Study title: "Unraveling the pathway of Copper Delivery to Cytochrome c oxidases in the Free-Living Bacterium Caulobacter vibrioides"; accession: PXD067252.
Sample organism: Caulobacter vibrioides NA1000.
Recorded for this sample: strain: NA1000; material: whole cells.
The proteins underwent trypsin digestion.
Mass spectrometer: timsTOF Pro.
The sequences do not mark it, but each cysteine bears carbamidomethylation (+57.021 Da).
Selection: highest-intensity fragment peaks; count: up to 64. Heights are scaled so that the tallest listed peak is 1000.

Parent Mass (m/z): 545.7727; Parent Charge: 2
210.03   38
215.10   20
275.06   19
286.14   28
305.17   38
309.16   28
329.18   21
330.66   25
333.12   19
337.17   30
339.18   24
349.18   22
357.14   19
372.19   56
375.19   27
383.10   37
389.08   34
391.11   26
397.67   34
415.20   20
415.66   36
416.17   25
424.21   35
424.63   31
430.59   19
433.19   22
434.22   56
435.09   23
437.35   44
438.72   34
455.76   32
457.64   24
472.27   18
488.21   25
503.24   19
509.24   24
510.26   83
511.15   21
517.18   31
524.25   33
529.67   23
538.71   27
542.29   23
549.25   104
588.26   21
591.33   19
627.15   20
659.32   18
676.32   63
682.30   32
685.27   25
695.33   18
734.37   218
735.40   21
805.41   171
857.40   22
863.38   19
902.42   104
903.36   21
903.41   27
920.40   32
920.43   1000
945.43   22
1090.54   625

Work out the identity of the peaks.
434.22 → y4
549.25 → y5 +D
339.18 → y6++ +K
734.37 → y7 +G
805.41 → y8 +A
920.43 → y9 +N[Deamidated]
510.26 → y10++ +V
286.14 → b3 +AVN[Deamidated]
542.29 → b6 +AGK
330.66 → y6-NH3++
902.42 → y9-H2O
903.41 → y9-NH3
1090.54 → parent
215.10 → int(VN[Deamidated])
372.19 → int(N[Deamidated]AGK)

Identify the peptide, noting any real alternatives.
AVN[Deamidated]AGKDESAK
Conf.: almost certain
Also possible: none